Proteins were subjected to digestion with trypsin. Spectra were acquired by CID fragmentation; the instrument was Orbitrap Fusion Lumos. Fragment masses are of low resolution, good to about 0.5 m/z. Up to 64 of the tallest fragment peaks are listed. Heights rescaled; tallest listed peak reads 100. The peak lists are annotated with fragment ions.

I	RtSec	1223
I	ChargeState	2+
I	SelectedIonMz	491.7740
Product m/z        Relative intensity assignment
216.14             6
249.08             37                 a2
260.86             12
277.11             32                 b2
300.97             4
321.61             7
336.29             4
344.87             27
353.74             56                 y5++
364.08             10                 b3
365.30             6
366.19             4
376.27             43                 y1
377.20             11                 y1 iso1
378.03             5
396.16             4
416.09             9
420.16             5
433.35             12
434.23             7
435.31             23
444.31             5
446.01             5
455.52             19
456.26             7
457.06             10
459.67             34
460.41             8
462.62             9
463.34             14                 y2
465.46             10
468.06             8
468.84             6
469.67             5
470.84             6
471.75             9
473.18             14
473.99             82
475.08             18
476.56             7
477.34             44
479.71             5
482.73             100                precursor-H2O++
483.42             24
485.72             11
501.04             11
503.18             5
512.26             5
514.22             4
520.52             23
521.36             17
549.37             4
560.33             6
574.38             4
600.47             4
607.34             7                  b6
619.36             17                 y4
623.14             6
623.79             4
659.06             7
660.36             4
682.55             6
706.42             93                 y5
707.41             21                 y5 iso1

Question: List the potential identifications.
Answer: FESVGSK(+229.16) 90%